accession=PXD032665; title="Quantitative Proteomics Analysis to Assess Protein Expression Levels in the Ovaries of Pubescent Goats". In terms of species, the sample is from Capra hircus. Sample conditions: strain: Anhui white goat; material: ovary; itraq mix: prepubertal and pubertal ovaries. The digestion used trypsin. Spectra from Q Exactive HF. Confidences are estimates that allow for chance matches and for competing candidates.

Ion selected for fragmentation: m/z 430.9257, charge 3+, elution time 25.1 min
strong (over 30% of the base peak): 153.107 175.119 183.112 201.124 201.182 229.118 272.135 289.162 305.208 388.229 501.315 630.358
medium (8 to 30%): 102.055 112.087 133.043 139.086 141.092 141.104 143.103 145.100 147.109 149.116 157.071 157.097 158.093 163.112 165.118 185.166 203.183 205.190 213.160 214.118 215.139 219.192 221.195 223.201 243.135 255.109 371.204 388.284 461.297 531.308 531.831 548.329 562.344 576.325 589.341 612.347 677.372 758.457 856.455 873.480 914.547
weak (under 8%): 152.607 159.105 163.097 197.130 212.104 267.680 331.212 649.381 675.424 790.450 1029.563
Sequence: IDK[iTRAQ8plex]ELVNR 0.99
Modifications: an iTRAQ 8-plex tag on K3
Calculated monoisotopic mass: 1289.7610 Da
Mass error: -4.4 ppm
Share of listed intensity explained: 53%
Backbone bonds with an ion: 7 of 7
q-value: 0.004
Precursor neutral mass: 1289.755 Da
Assignments:
  175.119 y1 +R
  289.162 y2 +N
  388.229 y3 +V
  501.315 y4 +L
  630.358 y5 +E
  531.831 y6++ +K[iTRAQ8plex]
  589.341 y7++ +D
  229.118 b2 +ID
  331.212 b3++ +K[iTRAQ8plex]
  158.093 y1-NH3
  272.135 y2-NH3
  371.204 y3-NH3
  612.347 y5-H2O
  201.124 a2
  185.166 int LV-CO
  213.160 int LV
  214.118 int VN
  215.139 int EL-CO
  243.135 int EL
  548.329 int DK[iTRAQ8plex]
  677.372 int DK[iTRAQ8plex]E
  102.055 imm E
  112.087 imm R-NH3